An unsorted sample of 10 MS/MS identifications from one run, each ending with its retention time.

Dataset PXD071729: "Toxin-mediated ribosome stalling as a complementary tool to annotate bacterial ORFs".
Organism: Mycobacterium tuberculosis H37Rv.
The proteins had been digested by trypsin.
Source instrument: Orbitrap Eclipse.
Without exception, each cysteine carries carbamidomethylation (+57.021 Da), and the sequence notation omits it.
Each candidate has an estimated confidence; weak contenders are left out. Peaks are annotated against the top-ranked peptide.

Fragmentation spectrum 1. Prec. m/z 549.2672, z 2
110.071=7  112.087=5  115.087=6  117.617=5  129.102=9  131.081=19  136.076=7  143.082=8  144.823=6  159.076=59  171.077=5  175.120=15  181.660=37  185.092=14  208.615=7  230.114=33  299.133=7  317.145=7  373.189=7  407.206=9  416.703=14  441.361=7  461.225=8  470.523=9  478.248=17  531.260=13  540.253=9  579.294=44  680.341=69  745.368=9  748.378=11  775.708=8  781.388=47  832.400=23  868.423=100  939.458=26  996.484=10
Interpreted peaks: 175.120 [y(1) +R], 407.206 [y(3) +TM], 478.248 [y(4) +A], 579.294 [y(5) +T], 680.341 [y(6) +T], 781.388 [y(7) +T], 868.423 [y(8) +S], 939.458 [y(9) +A], 996.484 [y(10) +G], 159.076 [b(2) +TG], 230.114 [b(3) +A], 317.145 [b(4) +S], 461.225 [y(4)-NH3], 299.133 [b(4)-H2O], 131.081 [a(2)], 112.087 [imm R-NH3]
Candidate peptides:
1. TGASTTTATMR	99%
RT (min): 26.2

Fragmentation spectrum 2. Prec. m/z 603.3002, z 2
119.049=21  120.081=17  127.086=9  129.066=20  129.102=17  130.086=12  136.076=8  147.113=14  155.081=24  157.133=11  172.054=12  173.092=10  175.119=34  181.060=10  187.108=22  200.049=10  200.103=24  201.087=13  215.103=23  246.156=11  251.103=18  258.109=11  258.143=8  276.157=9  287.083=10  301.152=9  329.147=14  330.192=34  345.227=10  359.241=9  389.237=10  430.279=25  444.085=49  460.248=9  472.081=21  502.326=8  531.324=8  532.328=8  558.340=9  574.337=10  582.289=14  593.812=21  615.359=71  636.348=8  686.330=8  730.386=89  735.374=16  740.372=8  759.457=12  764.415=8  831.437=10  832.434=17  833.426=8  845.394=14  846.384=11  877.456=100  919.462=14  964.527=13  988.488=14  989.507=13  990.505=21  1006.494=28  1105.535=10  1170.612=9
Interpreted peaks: 175.119 [y(1) +R], 246.156 [y(2) +A], 359.241 [y(3) +L], 430.279 [y(4) +A], 558.340 [y(5) +Q], 615.359 [y(6) +G], 730.386 [y(7) +D], 877.456 [y(8) +F], 1006.494 [y(9) +E], 129.066 [b(2) +AG], 200.103 [b(3) +A], 329.147 [b(4) +E], 988.488 [y(9)-H2O], 301.152 [a(4)], 173.092 [internal AE-CO], 201.087 [internal AE], 258.109 [internal GAE], 120.081 [imm F]
Candidate peptides:
1. AGAEFDGQALAR	99%
RT (min): 56.1

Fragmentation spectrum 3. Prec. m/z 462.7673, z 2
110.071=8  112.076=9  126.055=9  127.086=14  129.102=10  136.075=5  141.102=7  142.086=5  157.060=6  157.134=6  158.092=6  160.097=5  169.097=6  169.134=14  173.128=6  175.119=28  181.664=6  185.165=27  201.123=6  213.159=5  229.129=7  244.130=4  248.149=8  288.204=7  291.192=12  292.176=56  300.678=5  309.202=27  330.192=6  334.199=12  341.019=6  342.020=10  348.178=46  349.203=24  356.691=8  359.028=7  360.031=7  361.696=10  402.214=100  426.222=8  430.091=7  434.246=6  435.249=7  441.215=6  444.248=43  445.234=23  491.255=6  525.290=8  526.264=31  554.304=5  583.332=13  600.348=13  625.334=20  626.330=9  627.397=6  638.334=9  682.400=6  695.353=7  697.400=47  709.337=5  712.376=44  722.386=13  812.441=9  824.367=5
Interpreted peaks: 175.119 [y(1) +R], 441.215 [y(3) +HE], 554.304 [y(4) +L], 625.334 [y(5) +A], 712.376 [y(6) +S], 356.691 [y(6) 2+], 213.159 [b(2) +LV], 158.092 [y(1)-NH3], 695.353 [y(6)-NH3], 348.178 [y(6)-NH3 2+], 185.165 [a(2)], 110.071 [imm H]
Candidate peptides:
1. LVSALHER	99%
RT (min): 32.7

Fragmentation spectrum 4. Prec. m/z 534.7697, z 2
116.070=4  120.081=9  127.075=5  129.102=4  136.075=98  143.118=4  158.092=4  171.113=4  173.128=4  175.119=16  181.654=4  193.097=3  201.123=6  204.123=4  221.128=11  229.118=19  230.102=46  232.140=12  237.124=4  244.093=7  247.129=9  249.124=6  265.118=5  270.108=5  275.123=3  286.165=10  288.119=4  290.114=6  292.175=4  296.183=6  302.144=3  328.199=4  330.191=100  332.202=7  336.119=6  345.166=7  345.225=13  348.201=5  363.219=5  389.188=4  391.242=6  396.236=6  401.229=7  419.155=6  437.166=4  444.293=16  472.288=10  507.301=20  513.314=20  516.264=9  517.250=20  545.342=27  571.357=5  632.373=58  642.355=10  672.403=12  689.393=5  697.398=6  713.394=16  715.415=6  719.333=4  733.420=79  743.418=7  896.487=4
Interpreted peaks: 175.119 [y(1) +R], 232.140 [y(2) +G], 345.225 [y(3) +L], 444.293 [y(4) +V], 545.342 [y(5) +T], 632.373 [y(6) +S], 733.420 [y(7) +T], 896.487 [y(8) +Y], 336.119 [b(3) +DGY], 437.166 [b(4) +T], 158.092 [y(1)-NH3], 328.199 [y(3)-NH3], 715.415 [y(7)-H2O], 419.155 [b(4)-H2O], 143.118 [internal LG-CO], 171.113 [internal LG], 173.128 [internal TV-CO], 201.123 [internal TV], 237.124 [internal YT-CO], 265.118 [internal YT], 136.075 [imm Y]
Candidate peptides:
1. DGYTSTVLGR	99%
RT (min): 54.3

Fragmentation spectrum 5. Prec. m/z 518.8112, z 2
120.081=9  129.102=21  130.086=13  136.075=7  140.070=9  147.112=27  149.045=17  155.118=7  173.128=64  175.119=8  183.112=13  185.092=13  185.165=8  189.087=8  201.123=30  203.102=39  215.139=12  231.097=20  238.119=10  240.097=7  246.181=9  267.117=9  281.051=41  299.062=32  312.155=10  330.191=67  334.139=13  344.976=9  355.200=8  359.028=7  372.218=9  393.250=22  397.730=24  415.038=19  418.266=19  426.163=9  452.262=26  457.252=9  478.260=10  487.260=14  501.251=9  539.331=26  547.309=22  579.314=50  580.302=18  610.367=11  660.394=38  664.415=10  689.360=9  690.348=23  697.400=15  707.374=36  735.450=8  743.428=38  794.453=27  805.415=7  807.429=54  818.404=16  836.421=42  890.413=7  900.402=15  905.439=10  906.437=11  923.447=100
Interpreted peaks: 147.112 [y(1) +K], 452.262 [y(4) +PHA], 664.415 [y(6) +VL], 735.450 [y(7) +A], 201.123 [b(2) +TV], 129.102 [y(1)-H2O], 130.086 [y(1)-NH3], 183.112 [b(2)-H2O], 355.200 [b(4)-H2O], 173.128 [a(2)]
Candidate peptides:
1. TVTAVLPHAK	99%
Further peaks fit a co-eluting peptide: LSEQGEFVK (2+, m/z 518.77): 246.181 [y(2)], 393.250 [y(3)], 579.314 [y(5)], 707.374 [y(6)], 923.447 [y(8)]
RT (min): 45.7

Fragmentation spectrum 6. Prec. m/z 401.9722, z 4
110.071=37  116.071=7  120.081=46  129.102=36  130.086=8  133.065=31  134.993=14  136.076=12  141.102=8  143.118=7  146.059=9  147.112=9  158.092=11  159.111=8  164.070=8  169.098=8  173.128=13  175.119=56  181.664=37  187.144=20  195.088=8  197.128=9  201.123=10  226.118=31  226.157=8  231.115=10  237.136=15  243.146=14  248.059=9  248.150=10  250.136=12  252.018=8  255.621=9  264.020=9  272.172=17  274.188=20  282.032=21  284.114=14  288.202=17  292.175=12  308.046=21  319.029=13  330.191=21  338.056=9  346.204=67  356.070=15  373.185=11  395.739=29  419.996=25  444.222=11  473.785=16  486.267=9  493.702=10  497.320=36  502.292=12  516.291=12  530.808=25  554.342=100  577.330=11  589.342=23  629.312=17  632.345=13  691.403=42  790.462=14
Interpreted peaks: 175.119 [y(1) +R], 272.172 [y(2) +P], 497.320 [y(4) +PK], 554.342 [y(5) +G], 691.403 [y(6) +H], 346.204 [y(6) 2+], 790.462 [y(7) +V], 395.739 [y(7) 2+], 473.785 [y(9) 2+ +GV], 502.292 [y(10) 2+ +G], 530.808 [y(11) 2+ +G], 169.098 [b(2) +AP], 444.222 [b(4) +QF], 158.092 [y(1)-NH3], 141.102 [a(2)], 195.088 [internal HG], 226.118 [internal PQ], 226.157 [internal PK], 237.136 [internal VH], 373.185 [internal PQF], 110.071 [imm H], 120.081 [imm F]
Candidate peptides:
1. APQFTGGGVVHGPKPR	99%
RT (min): 78.9

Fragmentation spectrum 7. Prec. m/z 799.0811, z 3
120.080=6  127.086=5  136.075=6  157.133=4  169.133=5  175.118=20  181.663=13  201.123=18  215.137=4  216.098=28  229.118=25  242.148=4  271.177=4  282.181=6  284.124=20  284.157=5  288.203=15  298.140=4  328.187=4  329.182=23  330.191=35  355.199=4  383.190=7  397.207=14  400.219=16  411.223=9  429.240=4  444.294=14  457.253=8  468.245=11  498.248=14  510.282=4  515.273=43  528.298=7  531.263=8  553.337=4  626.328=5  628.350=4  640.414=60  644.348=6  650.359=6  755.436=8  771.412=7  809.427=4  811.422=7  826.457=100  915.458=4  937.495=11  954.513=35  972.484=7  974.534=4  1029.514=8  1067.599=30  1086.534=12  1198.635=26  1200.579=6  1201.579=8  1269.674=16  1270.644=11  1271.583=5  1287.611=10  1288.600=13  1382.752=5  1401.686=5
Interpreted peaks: 175.118 [y(1) +R], 288.203 [y(2) +I], 444.294 [y(4) +GV], 640.414 [y(6) +PV], 755.436 [y(7) +D], 972.484 [y(9) +GC], 1029.514 [y(10) +G], 1086.534 [y(11) +G], 1200.579 [y(12) +N], 1287.611 [y(13) +S], 229.118 [b(2) +VE], 328.187 [b(3) +V], 528.298 [b(5) +SL], 811.422 [b(8) +PAD], 271.177 [y(2)-NH3], 397.207 [b(4)-H2O], 201.123 [a(2)], 282.181 [internal LPA], 284.124 [internal PAD], 468.245 [internal PADLA], 1201.579 [y(12) isotope]
Candidate peptides:
1. VEVSLPADLALSNGGGCDPVGVIR	99%
Further peaks fit a co-eluting peptide: TNLAMLQPTIPGWR (2+, m/z 799.43): 216.098 [b(2)], 329.182 [b(3)], 400.219 [b(4)], 515.273 [y(4)], 531.263 [b(5)], 826.457 [y(7)], 954.513 [y(8)], 1067.599 [y(9)], 1198.635 [y(10)], 1269.674 [y(11)], 1382.752 [y(12)]
RT (min): 103.2

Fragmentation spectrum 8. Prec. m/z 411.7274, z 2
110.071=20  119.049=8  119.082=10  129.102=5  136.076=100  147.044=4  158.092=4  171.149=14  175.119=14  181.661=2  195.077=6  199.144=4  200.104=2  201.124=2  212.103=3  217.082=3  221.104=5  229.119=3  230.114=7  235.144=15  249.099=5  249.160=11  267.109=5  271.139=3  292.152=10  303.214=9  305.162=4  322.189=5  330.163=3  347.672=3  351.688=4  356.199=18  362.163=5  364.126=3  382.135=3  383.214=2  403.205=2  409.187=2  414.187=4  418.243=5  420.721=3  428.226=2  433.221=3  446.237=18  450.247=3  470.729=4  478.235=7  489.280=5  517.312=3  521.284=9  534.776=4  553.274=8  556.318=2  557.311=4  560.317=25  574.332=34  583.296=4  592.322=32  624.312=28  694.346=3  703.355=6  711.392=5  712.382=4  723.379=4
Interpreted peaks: 175.119 [y(1) +R], 553.274 [y(5)], 624.312 [y(6) +A], 723.379 [y(7) +V], 199.144 [b(2) +VV], 158.092 [y(1)-NH3], 171.149 [a(2)], 200.104 [internal AGA], 136.076 [imm Y]
Candidate peptides:
1. VVAGAYSR	90%
2. VVGGTFSR	5%
Further peaks fit a co-eluting peptide: YLDEHGVDRK (3+, m/z 411.21): 303.214 [y(2)], 418.243 [y(3)], 517.312 [y(4)], 574.332 [y(5)], 711.392 [y(6)]
RT (min): 27.1

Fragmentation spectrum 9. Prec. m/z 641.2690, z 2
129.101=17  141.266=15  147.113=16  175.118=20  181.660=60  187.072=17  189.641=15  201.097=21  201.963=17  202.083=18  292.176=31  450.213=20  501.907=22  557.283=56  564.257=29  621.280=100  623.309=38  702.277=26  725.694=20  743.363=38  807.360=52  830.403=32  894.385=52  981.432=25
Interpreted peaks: 175.118 [y(1) +R], 450.213 [y(3) +QM(+15.99)], 564.257 [y(4) +N], 621.280 [y(5) +G], 807.360 [y(6) +W], 894.385 [y(7) +S], 981.432 [y(8) +S], 187.072 [b(2) +AD], 557.283 [y(5)-CH4SO], 743.363 [y(6)-CH4SO], 202.083 [internal GGS]
Candidate peptides:
1. ADGGSSWGNQM(+15.99)R	99%
RT (min): 29.0

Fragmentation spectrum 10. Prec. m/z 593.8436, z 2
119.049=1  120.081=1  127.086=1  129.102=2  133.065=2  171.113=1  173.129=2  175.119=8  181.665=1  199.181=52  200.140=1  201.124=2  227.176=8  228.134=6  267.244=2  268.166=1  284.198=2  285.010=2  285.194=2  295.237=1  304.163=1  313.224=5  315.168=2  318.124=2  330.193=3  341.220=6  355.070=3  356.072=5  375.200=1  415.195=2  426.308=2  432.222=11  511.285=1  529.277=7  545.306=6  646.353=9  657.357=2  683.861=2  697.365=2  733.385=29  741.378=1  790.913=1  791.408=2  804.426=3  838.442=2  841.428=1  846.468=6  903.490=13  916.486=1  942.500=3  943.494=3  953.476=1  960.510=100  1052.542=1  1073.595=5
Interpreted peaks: 175.119 [y(1) +R], 304.163 [y(2) +E], 375.200 [y(3) +A], 432.222 [y(4) +G], 545.306 [y(5) +I], 646.353 [y(6) +T], 733.385 [y(7) +S], 846.468 [y(8) +L], 903.490 [y(9) +G], 960.510 [y(10) +G], 1073.595 [y(11) +I], 227.176 [b(2) +LI], 284.198 [b(3) +G], 341.220 [b(4) +G], 415.195 [y(4)-NH3], 315.168 [y(6)-NH3 2+], 942.500 [y(10)-H2O], 943.494 [y(10)-NH3], 199.181 [a(2)], 313.224 [a(4)], 171.113 [internal IG], 173.129 [internal LS-CO], 201.124 [internal LS], 228.134 [internal IGG]
Candidate peptides:
1. LIGGLSTIGAER	99%
RT (min): 73.0